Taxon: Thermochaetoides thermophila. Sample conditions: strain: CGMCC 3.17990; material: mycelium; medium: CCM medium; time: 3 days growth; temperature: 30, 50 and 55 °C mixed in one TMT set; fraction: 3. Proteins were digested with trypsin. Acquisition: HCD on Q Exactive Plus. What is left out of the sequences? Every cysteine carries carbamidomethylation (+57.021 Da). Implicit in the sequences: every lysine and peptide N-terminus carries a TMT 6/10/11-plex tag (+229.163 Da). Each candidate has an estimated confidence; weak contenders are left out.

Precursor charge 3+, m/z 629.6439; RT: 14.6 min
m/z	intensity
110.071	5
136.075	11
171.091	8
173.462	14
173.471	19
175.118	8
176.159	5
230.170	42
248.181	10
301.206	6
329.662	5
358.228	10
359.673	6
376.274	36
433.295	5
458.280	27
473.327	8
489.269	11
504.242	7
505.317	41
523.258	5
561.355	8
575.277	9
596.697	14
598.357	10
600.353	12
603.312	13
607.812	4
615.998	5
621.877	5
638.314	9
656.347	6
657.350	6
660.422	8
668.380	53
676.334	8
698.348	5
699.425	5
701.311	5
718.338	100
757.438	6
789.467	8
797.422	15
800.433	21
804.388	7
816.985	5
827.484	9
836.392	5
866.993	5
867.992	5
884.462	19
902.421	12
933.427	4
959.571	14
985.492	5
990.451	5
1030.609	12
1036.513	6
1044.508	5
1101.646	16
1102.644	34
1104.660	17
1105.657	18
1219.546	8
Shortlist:
  GAMNDPSTSEYEK [0.99]
Chemical formula: C74[13C]8H129N17[15N]2O29S; Theoretical neutral mass: 1885.9133 Da; Matched intensity: 46%; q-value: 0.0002; Source protein: Mitochondrial heat shock protein 60-like protein (CTHT_0006080, G0RYB3)
Fragment assignments:
- 136.075: immonium Y
- 230.170: cleaved tag
- 358.228: b2
- 376.274: y1
- 489.269: b3
- 505.317: y2
- 603.312: b4
- 668.380: y3
- 701.311: b5-NH3
- 718.338: b5
- 797.422: y4
- 884.462: y5
- 902.421: b7
- 985.492: y6
- 1219.546: b10